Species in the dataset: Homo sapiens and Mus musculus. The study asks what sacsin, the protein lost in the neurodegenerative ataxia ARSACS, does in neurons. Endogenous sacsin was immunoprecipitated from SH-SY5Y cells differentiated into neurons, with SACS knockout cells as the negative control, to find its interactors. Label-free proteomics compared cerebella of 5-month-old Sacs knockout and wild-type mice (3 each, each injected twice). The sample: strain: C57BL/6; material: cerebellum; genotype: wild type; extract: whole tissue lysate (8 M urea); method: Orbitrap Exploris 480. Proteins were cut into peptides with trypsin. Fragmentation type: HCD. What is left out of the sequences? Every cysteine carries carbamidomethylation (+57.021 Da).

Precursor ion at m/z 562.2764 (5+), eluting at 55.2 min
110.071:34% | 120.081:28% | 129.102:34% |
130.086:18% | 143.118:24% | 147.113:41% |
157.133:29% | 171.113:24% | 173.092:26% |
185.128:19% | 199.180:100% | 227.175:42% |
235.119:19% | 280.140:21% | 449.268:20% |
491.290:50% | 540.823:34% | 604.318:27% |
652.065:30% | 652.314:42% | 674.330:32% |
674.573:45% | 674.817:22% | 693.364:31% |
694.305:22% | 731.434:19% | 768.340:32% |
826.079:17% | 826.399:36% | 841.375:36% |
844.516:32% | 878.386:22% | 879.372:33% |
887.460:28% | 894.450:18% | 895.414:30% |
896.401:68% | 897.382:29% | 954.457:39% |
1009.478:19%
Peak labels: 147.113 [y1]; 693.364 [y12++]; 185.128 [b2]; 129.102 [y1-H2O]; 130.086 [y1-NH3]; 157.133 [a2]; 110.071 [immonium H]
Candidate: IAEQEHTQEDLQHLRSDLDAISMK, probability 60%; or something else, probability 40%